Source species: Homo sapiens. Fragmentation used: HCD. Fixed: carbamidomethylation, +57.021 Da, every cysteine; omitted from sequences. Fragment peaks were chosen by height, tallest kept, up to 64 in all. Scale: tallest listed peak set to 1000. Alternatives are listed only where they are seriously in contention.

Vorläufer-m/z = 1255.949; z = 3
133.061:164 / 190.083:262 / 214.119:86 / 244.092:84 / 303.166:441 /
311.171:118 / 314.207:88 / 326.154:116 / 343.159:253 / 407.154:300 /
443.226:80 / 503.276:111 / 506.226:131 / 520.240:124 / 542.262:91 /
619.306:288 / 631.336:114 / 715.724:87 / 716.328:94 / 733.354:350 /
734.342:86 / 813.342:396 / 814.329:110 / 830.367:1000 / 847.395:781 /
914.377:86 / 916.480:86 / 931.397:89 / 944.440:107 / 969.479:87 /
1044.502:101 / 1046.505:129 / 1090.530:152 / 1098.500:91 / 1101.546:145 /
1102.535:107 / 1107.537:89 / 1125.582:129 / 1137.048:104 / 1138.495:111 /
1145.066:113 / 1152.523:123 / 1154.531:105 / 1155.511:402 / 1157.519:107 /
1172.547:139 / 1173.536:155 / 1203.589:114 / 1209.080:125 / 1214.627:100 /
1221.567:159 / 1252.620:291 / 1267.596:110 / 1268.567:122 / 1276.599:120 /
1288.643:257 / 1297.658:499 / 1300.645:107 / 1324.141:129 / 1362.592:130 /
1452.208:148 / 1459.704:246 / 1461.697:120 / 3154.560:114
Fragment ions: 133.061 -> y1 | 190.083 -> y2 | 303.166 -> y3 | 503.276 -> y5 | 631.336 -> y6 | 1101.546 -> y12 | 1214.627 -> y13 | 1459.704 -> y32^2+ | 214.119 -> b2 | 343.159 -> b3 | 506.226 -> b4 | 619.306 -> b5 | 733.354 -> b6 | 847.395 -> b7 | 944.440 -> b8 | 1172.547 -> b10 | 1090.530 -> y24-H2O^2+ | 1288.643 -> y29-NH3^2+ | 716.328 -> b6-NH3 | 830.367 -> b7-NH3 | 1154.531 -> b10-H2O | 1155.511 -> b10-NH3 | 1267.596 -> b26-NH3^2+ | 1324.141 -> b27-NH3^2+ | 244.092 -> internal NE | 314.207 -> internal SLL | 326.154 -> internal PPM | 407.154 -> internal NEY | 520.240 -> internal NEYL
Best match: VNEYLNNPPMPGALGASGSSGHELSALGGEGGLQSLLGN isolated at M+1 - probable, 90%
Mods: none; Formula: C160H254N46O57S; Calculated mass: 3763.8112 Da; Share of listed intensity explained: 59%; From protein: Proteasomal ubiquitin receptor ADRM1 (ADRM1, Q16186); Position in protein: 124-162; Measured neutral mass: 3764.825 Da (M+1 peak)